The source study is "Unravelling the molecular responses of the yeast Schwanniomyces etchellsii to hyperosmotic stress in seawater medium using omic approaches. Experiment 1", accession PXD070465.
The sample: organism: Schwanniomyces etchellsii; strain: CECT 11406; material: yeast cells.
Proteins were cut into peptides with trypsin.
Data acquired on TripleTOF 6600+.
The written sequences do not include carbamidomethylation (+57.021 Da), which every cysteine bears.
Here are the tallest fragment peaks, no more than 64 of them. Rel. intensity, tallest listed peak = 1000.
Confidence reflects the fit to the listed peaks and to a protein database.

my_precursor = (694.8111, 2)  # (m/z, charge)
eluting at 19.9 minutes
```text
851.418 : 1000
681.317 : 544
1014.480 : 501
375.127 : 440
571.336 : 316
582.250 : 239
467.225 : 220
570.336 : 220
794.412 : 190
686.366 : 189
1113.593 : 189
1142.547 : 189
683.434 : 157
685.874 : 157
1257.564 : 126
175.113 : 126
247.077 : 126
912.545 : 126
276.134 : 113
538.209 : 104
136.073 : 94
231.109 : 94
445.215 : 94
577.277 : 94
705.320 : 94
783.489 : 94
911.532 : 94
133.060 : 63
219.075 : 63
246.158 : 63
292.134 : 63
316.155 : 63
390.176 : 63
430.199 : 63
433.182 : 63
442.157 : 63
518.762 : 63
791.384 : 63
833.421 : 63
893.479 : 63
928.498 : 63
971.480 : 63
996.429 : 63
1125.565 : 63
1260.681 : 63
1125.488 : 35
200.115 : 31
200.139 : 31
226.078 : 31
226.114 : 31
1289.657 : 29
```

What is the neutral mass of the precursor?
Multiplying (m/z − 1.00728) by 2 gives a neutral mass of 1387.608 Da.

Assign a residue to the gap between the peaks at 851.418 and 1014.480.
Subtraction gives 163.062, which matches the residue mass of tyrosine (Y) (163.063).

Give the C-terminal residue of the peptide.
Arginine [R].

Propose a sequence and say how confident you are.
MDQYGLVDYER
Conf.: confident
Other contenders: none close

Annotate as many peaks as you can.
467.225 is y3 | 582.250 is y4 | 681.317 is y5 | 794.412 is y6 | 851.418 is y7 | 1014.480 is y8 | 1142.547 is y9 | 1257.564 is y10 | 247.077 is b2 | 375.127 is b3 | 833.421 is y7-H2O | 136.073 is imm(Y)
Probable co-eluting peptide: QFNSEVLPQVAR [z=2] - 246.158 is y2 | 276.134 is b2 | 390.176 is b3 | 570.336 is y5 | 705.320 is b6 | 911.532 is y8